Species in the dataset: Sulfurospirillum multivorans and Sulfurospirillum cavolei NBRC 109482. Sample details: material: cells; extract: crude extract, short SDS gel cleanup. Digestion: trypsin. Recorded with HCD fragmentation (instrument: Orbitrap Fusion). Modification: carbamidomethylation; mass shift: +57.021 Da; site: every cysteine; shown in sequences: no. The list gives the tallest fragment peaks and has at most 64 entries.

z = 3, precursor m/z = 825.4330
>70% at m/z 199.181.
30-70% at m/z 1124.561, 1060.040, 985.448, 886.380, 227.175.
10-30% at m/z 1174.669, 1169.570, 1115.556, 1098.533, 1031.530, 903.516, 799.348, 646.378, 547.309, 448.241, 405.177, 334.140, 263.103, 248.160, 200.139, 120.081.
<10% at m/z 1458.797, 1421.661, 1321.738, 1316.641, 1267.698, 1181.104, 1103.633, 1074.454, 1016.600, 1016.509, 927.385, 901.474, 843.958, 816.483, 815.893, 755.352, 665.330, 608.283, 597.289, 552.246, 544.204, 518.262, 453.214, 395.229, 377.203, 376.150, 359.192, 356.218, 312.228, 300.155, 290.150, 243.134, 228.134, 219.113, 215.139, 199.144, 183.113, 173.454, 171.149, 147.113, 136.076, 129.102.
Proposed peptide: IIEGPYDVEHFGTLSGLVVAETK
How sure: very high, 99%
Alternative assignments: nothing close
Modified residues: none
Monoisotopic mass: 2473.2741 Da
Share of listed intensity explained: 61%
Cleavages seen: 18 of 22
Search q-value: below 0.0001
Protein: TonB-dependent receptor (SMUL_2852, A0AA86APL6)
Protein positions: 116-138
Neutral mass: 2473.277 Da
Order not shown by the fragments: P5-Y6, V8-E9, G12-T13, G16-L17
Assigned peaks: {"120.08": "imm. F", "129.10": "y1-H2O", "136.08": "imm. Y", "147.11": "y1", "171.15": "internal-VV-CO", "199.14": "internal-VV", "199.18": "a2", "215.14": "internal-TL", "227.18": "b2", "243.13": "internal-IE", "248.16": "y2", "300.16": "internal-IEG", "312.23": "internal-LVV", "356.22": "b3", "359.19": "y3-H2O", "376.15": "internal-PYD", "377.20": "y3", "395.23": "b4-H2O", "448.24": "y4", "547.31": "y5", "646.38": "y6", "816.48": "y8", "843.96": "y16++", "901.47": "y17++", "903.52": "y9", "1016.60": "y10", "1031.53": "y19++", "1060.04": "y20++", "1115.56": "y21-H2O++", "1124.56": "y21++", "1174.67": "y12", "1181.10": "y22++", "1321.74": "y13", "1458.80": "y14"}